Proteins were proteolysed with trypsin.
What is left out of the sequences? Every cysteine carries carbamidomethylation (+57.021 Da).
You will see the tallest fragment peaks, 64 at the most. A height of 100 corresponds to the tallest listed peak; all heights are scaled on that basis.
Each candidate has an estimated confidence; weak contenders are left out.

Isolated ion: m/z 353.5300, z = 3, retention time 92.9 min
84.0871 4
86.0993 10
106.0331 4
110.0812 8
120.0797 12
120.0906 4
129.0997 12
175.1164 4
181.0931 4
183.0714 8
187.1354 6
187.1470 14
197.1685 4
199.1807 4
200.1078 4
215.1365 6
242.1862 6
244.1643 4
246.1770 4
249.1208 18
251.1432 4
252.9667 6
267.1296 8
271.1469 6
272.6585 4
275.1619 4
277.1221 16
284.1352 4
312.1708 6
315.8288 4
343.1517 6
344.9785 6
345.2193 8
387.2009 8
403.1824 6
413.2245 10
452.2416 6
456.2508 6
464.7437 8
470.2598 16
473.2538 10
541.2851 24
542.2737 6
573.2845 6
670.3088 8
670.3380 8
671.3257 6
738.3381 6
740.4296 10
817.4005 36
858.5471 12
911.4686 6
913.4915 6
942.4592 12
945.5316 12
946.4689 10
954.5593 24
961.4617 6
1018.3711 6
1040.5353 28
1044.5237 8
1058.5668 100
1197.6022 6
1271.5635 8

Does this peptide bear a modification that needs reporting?
Modifications to report: none.

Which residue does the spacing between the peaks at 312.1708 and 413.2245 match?
That is a gap of 101.0537, so it matches threonine (T) (residue mass 101.0477).

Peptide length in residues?
Residues: 9.

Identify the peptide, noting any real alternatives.
LKFEAGTHR
Confidence: 0.99

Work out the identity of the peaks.
86.10 = imm L/I, 120.08 = imm F, 175.12 = y1, 242.19 = b2, 251.14 = b4-NH3^2, 271.15 = y5^2, 312.17 = y2, 413.22 = y3, 452.24 = y4-H2O, 464.74 = y8-NH3^2, 470.26 = y4, 473.25 = y8^2, 541.29 = y5, 670.34 = y6, 817.40 = y7, 1058.57 = p